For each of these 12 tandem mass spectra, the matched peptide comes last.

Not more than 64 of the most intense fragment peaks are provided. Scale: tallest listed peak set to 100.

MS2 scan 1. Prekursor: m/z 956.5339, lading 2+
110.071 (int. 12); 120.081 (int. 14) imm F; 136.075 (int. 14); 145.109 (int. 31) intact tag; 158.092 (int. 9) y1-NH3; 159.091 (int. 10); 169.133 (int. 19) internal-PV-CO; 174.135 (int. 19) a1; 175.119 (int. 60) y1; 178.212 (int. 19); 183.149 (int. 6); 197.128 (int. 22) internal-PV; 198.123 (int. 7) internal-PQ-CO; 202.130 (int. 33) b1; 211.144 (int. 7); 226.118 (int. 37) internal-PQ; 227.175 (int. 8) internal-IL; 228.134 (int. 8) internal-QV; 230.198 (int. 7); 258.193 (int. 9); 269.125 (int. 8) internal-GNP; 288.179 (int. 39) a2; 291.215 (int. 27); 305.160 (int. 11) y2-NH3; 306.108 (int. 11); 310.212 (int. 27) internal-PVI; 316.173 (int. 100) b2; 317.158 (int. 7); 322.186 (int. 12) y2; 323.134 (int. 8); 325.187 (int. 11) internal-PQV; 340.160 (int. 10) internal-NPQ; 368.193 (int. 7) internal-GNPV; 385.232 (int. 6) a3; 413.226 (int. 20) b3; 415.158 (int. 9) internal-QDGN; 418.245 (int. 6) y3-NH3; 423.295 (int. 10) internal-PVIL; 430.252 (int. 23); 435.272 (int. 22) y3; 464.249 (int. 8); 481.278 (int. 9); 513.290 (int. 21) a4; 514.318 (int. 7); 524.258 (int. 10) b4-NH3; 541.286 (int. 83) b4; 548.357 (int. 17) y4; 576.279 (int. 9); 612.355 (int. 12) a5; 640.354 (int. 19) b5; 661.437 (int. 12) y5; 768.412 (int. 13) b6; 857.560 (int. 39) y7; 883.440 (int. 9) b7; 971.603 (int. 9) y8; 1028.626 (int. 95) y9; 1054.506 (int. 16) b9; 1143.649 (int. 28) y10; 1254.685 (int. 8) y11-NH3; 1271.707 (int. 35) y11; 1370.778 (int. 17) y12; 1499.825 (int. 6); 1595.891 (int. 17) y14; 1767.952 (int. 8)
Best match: (itraq4)-GNPQVQDGNPVILLFR via the M+1 peak
Confidence: almost certain

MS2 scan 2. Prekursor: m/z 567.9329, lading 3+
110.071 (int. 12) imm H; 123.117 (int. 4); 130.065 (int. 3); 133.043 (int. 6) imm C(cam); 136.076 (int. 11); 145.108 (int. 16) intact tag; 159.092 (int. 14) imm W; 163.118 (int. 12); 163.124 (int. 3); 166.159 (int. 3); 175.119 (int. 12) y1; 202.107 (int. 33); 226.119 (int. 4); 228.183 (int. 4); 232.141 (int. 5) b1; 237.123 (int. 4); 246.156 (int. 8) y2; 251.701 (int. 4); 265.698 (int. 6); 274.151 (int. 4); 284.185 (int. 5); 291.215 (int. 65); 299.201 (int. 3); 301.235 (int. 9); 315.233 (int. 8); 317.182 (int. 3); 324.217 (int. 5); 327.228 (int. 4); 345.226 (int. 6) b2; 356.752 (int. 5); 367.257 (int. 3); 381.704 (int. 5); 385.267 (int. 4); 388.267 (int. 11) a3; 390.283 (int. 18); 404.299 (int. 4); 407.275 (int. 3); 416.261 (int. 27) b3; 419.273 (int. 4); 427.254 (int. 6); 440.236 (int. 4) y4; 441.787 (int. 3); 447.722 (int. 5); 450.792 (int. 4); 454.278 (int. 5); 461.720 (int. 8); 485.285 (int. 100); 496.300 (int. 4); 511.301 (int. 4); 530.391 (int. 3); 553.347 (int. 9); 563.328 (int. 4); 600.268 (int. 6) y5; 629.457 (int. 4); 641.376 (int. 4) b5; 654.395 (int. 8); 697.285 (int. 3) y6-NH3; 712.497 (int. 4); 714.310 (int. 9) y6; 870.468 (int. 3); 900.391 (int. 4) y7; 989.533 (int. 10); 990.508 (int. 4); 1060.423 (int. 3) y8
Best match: (itraq4)-SIAPQC(cam)WNC(cam)GHAR via the M+1 peak
Confidence: almost certain

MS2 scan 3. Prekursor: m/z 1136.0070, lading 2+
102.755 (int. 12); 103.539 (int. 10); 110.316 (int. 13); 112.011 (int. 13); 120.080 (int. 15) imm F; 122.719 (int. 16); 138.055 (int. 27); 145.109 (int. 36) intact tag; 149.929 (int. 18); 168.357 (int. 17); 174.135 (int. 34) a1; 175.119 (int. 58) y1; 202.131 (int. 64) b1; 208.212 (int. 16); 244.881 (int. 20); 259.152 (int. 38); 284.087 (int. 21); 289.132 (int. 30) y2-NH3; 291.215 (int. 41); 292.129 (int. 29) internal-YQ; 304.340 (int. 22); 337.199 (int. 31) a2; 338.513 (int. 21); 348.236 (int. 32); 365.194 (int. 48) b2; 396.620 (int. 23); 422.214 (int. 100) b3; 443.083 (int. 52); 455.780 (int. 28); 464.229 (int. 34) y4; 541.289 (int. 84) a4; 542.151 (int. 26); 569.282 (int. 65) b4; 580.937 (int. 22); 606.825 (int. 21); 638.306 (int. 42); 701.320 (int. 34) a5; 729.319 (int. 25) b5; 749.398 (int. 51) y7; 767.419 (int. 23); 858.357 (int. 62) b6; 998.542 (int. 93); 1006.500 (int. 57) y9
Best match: (itraq4)-GYGFC(cam)EYQDQETALSAMR via the M+1 peak
Confidence: almost certain

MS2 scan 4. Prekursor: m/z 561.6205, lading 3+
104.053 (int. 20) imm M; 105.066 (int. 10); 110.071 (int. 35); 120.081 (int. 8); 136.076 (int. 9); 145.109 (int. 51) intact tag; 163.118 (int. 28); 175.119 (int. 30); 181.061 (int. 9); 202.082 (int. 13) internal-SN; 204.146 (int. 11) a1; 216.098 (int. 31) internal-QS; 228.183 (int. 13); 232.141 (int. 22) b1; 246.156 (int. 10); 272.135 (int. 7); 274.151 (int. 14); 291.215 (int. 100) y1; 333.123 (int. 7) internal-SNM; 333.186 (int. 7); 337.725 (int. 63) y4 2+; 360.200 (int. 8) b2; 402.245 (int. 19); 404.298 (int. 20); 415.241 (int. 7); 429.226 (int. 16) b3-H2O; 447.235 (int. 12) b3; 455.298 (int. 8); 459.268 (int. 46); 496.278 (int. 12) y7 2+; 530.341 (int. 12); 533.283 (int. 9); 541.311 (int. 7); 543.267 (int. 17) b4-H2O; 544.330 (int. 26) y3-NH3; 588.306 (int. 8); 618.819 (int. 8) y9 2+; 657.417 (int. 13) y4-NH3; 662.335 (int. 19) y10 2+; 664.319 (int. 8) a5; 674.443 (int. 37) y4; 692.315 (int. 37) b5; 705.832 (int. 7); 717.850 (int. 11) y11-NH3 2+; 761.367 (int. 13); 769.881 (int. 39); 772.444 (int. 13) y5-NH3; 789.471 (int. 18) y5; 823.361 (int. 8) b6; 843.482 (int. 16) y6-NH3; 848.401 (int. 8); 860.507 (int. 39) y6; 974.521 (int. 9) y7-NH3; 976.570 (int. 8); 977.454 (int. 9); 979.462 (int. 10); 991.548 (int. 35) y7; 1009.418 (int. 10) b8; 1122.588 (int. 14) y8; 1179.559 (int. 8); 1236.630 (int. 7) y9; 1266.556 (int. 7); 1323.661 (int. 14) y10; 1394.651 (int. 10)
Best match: (itraq4)-SQSNMMADINRK(itraq4)
Confidence: almost certain

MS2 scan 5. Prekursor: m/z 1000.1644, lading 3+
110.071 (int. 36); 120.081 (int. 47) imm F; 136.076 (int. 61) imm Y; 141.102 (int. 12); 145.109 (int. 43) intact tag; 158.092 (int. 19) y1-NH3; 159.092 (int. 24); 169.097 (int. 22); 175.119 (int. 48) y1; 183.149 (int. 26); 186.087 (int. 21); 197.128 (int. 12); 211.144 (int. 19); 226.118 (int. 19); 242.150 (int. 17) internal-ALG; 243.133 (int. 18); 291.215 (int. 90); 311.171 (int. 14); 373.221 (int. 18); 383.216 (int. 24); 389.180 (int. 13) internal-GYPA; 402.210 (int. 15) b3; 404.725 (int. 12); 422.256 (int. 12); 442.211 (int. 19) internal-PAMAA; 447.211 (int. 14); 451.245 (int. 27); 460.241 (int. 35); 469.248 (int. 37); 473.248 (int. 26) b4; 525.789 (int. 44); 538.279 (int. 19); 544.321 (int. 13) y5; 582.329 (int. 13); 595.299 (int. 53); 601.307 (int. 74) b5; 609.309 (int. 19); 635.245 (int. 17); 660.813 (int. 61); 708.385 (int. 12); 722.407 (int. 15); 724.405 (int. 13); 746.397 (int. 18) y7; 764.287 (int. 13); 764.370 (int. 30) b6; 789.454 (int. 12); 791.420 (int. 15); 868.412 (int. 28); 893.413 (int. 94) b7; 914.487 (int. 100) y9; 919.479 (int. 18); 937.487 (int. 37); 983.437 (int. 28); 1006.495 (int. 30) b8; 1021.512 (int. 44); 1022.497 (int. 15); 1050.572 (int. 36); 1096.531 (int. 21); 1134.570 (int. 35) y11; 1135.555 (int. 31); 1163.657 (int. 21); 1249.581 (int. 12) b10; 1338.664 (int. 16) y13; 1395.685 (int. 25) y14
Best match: (itraq4)-EAGAQYELENALGIGGFGYPAMAAINAR
Confidence: almost certain

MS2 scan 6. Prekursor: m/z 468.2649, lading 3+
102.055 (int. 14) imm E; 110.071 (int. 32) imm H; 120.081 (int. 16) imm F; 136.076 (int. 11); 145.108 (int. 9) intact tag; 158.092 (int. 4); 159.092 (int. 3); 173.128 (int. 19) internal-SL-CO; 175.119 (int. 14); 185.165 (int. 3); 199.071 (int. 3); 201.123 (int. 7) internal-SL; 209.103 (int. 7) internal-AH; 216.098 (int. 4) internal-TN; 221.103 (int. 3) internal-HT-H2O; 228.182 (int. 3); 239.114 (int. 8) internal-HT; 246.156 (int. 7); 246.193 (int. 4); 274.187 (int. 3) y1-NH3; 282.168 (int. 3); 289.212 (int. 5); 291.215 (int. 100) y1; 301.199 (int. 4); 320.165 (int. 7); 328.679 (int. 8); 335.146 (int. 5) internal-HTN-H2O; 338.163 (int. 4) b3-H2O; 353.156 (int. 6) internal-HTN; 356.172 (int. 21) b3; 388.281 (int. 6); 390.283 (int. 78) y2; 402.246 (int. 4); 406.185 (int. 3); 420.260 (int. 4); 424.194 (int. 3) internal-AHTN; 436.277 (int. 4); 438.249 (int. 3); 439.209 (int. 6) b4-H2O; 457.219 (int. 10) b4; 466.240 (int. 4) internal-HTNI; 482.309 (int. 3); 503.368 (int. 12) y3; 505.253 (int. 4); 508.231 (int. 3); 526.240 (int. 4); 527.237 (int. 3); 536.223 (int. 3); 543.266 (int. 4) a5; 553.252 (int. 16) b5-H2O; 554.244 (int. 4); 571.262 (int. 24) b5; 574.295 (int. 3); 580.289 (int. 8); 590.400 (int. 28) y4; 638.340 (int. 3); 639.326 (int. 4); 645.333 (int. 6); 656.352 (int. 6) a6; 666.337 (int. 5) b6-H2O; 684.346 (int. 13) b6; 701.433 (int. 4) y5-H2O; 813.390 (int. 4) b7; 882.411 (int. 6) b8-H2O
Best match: FAHTNIESLVK(itraq4)
Confidence: almost certain

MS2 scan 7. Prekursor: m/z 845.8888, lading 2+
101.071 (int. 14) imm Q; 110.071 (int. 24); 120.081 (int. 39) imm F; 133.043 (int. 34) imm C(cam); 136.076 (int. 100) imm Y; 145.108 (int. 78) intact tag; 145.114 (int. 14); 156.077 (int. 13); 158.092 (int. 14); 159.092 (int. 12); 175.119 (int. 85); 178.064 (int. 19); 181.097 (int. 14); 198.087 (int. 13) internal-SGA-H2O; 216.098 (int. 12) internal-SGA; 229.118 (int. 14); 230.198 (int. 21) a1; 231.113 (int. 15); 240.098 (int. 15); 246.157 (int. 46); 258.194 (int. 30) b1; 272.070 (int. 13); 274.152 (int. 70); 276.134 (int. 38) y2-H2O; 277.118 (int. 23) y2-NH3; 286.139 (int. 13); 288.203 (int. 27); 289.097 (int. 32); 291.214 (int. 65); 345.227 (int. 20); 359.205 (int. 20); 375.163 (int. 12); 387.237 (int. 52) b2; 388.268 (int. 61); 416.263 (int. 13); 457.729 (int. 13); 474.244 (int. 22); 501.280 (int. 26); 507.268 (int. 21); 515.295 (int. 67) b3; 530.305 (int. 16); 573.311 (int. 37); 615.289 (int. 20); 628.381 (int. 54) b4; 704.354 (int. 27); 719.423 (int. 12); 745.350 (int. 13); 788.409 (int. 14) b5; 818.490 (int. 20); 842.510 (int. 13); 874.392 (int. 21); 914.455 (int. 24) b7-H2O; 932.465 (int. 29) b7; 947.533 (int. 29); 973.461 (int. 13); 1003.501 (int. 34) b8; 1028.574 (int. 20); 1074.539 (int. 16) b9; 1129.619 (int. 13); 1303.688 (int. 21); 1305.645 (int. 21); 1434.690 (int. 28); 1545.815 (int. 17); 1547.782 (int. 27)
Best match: (itraq4)-IEQLC(cam)SGAAYC(cam)QF
Confidence: almost certain

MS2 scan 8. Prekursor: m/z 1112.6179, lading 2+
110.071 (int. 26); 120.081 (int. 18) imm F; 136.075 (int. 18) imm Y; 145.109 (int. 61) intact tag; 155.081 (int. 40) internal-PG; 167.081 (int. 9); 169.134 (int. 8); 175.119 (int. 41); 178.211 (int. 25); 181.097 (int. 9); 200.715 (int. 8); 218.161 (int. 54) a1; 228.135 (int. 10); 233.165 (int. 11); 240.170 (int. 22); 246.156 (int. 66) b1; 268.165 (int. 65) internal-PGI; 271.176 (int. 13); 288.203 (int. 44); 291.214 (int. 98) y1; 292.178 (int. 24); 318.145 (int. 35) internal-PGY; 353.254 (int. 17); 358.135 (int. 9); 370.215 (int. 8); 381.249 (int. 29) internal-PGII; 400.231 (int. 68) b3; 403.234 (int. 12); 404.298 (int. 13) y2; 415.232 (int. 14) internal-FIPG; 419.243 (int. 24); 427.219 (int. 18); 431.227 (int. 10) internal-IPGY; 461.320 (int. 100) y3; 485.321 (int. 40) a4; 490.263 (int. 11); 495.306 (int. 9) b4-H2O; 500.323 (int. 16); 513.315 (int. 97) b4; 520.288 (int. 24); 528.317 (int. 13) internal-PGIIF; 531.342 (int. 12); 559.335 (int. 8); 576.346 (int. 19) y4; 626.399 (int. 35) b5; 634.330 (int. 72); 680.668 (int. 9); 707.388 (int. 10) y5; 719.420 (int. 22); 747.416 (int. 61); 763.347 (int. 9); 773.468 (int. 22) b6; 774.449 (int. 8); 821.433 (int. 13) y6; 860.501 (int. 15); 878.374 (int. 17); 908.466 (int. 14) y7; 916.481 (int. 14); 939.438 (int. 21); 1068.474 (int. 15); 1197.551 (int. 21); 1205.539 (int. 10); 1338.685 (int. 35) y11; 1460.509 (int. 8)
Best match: (itraq4)-TPGIIFIPGYLSNMN(deam)GIK(itraq4)
Confidence: almost certain

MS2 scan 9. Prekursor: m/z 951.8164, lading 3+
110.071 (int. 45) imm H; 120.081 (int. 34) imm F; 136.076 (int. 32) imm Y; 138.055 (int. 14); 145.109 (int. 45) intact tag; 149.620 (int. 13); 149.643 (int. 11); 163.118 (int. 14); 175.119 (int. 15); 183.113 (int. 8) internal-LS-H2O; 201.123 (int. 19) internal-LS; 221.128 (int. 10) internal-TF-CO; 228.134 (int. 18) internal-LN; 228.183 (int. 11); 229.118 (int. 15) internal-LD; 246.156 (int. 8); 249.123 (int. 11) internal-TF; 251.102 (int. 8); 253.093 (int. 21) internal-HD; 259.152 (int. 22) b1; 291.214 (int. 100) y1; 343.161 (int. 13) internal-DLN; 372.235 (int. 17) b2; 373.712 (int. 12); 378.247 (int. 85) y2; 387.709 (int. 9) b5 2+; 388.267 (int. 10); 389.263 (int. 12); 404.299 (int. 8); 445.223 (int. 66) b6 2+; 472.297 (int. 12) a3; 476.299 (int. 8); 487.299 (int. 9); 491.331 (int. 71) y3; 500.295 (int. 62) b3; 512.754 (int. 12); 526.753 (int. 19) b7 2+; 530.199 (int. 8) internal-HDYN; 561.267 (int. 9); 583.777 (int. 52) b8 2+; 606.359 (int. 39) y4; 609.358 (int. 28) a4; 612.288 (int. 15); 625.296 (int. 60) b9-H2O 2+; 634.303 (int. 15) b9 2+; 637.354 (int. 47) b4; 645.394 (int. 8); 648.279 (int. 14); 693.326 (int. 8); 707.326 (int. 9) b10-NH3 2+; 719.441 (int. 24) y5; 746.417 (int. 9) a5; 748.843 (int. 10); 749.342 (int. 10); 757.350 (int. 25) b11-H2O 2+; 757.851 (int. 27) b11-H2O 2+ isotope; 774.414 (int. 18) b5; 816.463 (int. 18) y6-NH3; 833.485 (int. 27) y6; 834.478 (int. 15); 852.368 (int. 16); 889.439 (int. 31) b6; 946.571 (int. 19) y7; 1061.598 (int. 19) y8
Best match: (itraq4)-NLQHHDYNTYTFLDLNLDLSK(itraq4) via the M+1 peak
Confidence: almost certain

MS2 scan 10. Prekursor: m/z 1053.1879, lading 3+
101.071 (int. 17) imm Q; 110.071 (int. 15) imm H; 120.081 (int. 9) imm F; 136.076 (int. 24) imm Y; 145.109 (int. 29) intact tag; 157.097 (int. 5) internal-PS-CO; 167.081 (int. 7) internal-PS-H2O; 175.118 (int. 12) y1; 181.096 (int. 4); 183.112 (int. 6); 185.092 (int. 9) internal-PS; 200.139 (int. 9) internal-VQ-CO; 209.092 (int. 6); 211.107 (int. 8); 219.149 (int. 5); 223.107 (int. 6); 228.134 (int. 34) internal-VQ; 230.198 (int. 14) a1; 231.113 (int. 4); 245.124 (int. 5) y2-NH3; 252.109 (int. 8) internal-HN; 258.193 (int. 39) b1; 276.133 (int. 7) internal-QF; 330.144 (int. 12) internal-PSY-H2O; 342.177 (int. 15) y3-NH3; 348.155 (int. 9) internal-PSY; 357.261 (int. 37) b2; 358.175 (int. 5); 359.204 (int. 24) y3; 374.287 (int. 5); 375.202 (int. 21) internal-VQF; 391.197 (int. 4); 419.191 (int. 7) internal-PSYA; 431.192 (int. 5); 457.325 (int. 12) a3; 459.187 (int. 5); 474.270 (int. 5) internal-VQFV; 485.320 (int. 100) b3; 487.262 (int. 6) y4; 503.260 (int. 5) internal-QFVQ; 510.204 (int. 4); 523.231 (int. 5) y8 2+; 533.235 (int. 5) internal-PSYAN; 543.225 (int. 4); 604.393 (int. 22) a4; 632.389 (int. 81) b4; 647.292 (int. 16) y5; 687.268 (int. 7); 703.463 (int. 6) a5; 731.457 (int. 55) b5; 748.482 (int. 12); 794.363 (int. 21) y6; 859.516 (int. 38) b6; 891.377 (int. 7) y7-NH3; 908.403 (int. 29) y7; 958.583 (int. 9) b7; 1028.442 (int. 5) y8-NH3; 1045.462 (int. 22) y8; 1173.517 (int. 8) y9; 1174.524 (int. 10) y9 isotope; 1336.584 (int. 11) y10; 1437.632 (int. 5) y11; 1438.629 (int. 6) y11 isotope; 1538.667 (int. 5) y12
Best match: (itraq4)-LVQFVQVQPSYANTTYQHNFC(cam)QPSR via the M+1 peak
Confidence: almost certain

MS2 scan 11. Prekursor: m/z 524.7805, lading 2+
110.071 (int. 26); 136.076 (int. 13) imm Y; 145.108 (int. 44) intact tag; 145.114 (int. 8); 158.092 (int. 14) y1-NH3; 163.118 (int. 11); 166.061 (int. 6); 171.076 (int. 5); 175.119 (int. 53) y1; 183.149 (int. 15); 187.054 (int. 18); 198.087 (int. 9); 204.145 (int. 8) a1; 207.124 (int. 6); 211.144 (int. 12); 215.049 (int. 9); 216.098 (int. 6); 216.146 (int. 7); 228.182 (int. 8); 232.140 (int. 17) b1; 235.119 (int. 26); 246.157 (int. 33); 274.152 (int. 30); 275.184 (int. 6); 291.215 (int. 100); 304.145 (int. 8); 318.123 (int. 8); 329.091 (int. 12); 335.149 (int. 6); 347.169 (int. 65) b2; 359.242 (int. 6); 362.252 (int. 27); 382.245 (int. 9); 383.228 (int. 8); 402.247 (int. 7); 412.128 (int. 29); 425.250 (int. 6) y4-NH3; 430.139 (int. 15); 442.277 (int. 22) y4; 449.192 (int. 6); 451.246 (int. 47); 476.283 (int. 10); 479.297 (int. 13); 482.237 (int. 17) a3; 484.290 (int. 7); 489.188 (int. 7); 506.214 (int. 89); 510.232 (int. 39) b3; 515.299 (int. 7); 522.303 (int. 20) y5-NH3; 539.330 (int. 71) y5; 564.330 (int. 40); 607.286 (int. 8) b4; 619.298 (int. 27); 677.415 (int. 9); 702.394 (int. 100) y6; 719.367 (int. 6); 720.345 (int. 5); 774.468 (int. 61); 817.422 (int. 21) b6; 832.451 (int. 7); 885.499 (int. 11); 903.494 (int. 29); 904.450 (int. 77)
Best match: (itraq4)-SDYPPLGR
Confidence: almost certain

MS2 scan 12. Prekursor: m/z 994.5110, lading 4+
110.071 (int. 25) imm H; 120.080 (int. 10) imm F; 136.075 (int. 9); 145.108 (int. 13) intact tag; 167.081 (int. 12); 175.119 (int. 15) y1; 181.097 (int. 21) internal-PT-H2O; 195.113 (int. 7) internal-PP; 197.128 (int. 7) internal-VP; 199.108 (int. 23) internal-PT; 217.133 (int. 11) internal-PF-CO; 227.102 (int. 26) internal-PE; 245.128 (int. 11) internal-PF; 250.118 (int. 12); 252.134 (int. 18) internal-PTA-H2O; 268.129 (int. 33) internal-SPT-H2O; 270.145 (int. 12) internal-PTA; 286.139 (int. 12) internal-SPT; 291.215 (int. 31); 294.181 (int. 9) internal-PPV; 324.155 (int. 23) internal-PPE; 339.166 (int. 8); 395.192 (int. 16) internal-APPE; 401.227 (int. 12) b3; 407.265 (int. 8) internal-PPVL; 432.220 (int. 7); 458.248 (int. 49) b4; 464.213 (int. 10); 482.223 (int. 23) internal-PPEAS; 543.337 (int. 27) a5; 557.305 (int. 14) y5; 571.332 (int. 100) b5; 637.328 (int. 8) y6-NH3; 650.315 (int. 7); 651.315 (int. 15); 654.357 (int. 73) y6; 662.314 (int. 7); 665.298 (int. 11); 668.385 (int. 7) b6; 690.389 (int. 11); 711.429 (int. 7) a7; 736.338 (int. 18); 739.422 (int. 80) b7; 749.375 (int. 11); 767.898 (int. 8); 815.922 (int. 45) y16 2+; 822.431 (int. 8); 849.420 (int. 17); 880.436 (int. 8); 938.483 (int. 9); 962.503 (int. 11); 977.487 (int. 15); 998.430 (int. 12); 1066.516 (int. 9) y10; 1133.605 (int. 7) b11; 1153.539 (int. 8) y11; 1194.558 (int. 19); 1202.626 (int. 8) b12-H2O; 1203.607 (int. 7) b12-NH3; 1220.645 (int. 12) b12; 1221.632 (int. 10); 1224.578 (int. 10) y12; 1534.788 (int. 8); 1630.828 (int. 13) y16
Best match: (itraq4)-AGQGIPAPPEASPTAVPEPSTPFPPVLASGMSHPPPTSR via the M+1 peak
Confidence: highly likely

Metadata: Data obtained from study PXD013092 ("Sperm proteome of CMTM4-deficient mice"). Sample species: Mus musculus. Sample details: material: sperm; itraq mix: Cmtm4 knockout and wild type. The digestion used trypsin. The mass spectrometer used for acquisition was Q Exactive.